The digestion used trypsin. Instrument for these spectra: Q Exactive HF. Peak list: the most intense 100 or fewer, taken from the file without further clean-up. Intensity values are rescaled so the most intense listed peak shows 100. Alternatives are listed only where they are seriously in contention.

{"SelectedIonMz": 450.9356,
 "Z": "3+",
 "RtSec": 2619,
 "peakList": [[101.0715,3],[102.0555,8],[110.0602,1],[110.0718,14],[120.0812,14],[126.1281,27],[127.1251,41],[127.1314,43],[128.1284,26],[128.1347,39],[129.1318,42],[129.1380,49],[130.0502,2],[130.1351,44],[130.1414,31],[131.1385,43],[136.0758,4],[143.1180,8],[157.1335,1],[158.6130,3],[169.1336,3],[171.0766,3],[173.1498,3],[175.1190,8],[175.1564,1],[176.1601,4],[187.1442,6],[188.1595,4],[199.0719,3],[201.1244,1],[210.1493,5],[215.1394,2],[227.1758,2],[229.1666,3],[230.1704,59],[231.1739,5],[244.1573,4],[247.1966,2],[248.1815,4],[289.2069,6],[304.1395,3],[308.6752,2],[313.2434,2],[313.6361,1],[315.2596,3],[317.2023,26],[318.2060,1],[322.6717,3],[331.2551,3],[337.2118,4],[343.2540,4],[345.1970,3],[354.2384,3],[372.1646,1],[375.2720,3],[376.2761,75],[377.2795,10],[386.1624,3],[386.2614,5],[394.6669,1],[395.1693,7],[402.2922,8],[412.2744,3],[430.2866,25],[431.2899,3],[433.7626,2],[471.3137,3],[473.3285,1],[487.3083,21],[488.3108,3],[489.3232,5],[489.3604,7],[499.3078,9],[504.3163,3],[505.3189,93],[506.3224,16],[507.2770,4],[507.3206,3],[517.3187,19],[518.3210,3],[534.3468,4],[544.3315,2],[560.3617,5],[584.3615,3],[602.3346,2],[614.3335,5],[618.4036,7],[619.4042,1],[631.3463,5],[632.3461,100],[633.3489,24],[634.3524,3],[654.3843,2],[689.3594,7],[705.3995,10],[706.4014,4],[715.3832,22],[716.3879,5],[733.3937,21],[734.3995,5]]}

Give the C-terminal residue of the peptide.
Lysine, written K.

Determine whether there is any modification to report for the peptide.
Yes. To report: a TMT 6/10/11-plex tag on the N-terminus and a TMT 6/10/11-plex tag on K8.

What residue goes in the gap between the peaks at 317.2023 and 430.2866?
Spacing 113.0843 -> leucine or isoleucine (L/I), residue mass 113.0841.

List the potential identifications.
{"(tmt)-SLSDTIEK(tmt)": 0.98}

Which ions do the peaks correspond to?
| m/z | ion |
|---|---|
| 102.0555 | Imm-E |
| 126.1281 | reporter |
| 127.1251 | reporter |
| 127.1314 | reporter |
| 128.1284 | reporter |
| 128.1347 | reporter |
| 129.1318 | reporter |
| 129.1380 | reporter |
| 130.1351 | reporter |
| 130.1414 | reporter |
| 131.1385 | reporter |
| 187.1442 | int TI-28 |
| 201.1244 | int LS |
| 215.1394 | int TI |
| 230.1704 | tag ion |
| 231.1739 | tag ion 13C |
| 244.1573 | y2-18(2+) |
| 289.2069 | a1 |
| 317.2023 | b1 |
| 318.2060 | b1 13C |
| 376.2761 | y1 |
| 377.2795 | y1 13C |
| 402.2922 | a2 |
| 412.2744 | b2-18 |
| 430.2866 | b2 |
| 431.2899 | b2 13C |
| 487.3083 | y2-18 |
| 488.3108 | y2-18 13C |
| 489.3232 | a3 |
| 499.3078 | b3-18 |
| 505.3189 | y2 |
| 506.3224 | y2 13C |
| 517.3187 | b3 |
| 518.3210 | b3 13C |
| 614.3335 | b4-18 |
| 618.4036 | y3 |
| 619.4042 | y3 13C |
| 632.3461 | b4 |
| 633.3489 | b4 13C |
| 634.3524 | b4 13C2 |
| 705.3995 | a5 |
| 706.4014 | a5 13C |
| 715.3832 | b5-18 |
| 716.3879 | b5-18 13C |
| 733.3937 | b5 |
| 734.3995 | b5 13C |

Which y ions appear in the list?
y1, y2 and y3.